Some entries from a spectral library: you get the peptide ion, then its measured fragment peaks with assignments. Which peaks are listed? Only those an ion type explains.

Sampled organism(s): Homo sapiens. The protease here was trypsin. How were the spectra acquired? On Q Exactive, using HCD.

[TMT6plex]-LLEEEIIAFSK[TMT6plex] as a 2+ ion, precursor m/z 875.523
120.081:12 Imm-F,
230.170:100 cleaved tag,
241.081:5 EE-H2O internal,
243.134:5 LE internal,
259.092:4 EE internal,
315.259:29 a1,
343.254:54 b1,
372.176:5 LEE internal,
376.275:26 y1,
388.133:4 EEE internal,
428.343:8 a2,
456.338:29 b2,
463.308:30 y2,
501.219:6 LEEE internal,
557.385:6 a3,
585.381:30 b3,
610.376:30 y3,
681.413:44 y4,
686.429:9 a4,
714.424:33 b4,
794.497:29 y5,
815.473:12 a5,
843.466:80 b5,
866.517:5 precursor-H2O++,
907.582:11 y6,
928.554:8 a6,
956.550:50 b6,
1036.624:10 y7,
1041.640:3 a7,
1069.634:29 b7,
1140.671:26 b8,
1165.663:9 y8,
1287.739:7 b9,
1294.710:11 y9,
1374.772:3 b10,
1407.789:12 y10
Probability: 0.99

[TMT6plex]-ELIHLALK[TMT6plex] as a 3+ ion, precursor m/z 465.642
157.133:4 LA-CO internal,
185.129:2 LA internal,
223.156:5 IH-CO internal,
230.170:22 cleaved tag,
251.149:2 IH internal,
331.218:5 a1,
359.213:32 b1,
359.248:1 y1-NH3,
361.723:22 b4++,
376.276:40 y1,
418.263:2 b5++,
418.767:2 b5++ iso1,
444.302:11 a2,
453.785:1 b6++,
472.297:84 b2,
489.360:38 y2,
557.387:16 a3,
560.397:49 y3,
585.381:100 b3,
673.481:19 y4,
694.445:2 a4,
722.441:9 b4,
810.540:1 y5
Probability: 0.99

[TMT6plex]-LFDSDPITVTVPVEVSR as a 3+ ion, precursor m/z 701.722
120.081:7 Imm-F,
169.134:9 VP-CO internal,
173.129:17 TV-CO internal,
175.119:10 y1,
183.113:2 TV-H2O internal,
197.129:8 VP internal,
201.124:6 TV internal,
215.139:6 IT internal,
230.170:27 cleaved tag,
245.124:5 y2-NH3,
294.181:12 PIT-H2O internal,
312.192:4 PIT internal,
315.259:3 a1,
326.171:16 DPI internal,
343.255:11 b1,
361.220:9 y3,
425.239:6 VPVE internal,
490.262:5 y4,
490.324:8 b2,
589.331:3 y5,
605.350:19 b3,
669.358:9 y6-NH3,
674.374:6 b4-H2O,
686.383:69 y6,
692.382:3 b4,
785.453:11 y7,
789.398:6 b5-H2O,
807.409:100 b5,
886.501:20 y8,
904.462:16 b6,
985.569:6 y9,
989.548:6 a7,
1017.544:9 b7,
1086.615:14 y10,
1100.581:7 b8-H2O
Probability: 0.99

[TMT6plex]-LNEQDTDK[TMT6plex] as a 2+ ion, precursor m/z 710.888
230.170:100 cleaved tag,
315.260:17 a1,
343.254:23 b1,
376.276:59 y1,
429.302:3 a2,
457.298:15 b2,
491.303:7 y2,
558.345:9 a3,
586.339:16 b3,
592.351:33 y3,
686.405:6 a4,
701.885:6 precursor-H2O++,
702.377:11 precursor-NH3++,
707.380:8 y4,
714.398:10 b4,
817.428:1 y5-H2O,
818.412:4 y5-NH3,
829.426:26 b5,
835.435:8 y5,
930.470:4 b6,
946.468:3 y6-H2O,
964.477:5 y6,
1027.495:2 b7-H2O,
1028.475:4 b7-NH3,
1045.500:24 b7,
1061.496:4 y7-NH3,
1078.524:13 y7
Probability: 0.99

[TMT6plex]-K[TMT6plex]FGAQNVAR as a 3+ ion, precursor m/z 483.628
120.081:5 Imm-F,
158.092:13 y1-NH3,
175.119:66 y1,
229.129:6 y2-NH3,
230.170:100 cleaved tag,
246.156:6 y2,
294.218:11 b1++,
345.224:5 y3,
367.752:12 b2++,
396.263:6 b3++,
431.782:29 b4++,
495.811:38 b5++,
544.318:4 b6-NH3++,
552.832:95 b6++,
587.326:5 y5,
602.367:12 b7++,
715.386:12 y7,
862.452:19 y8
Probability: 0.99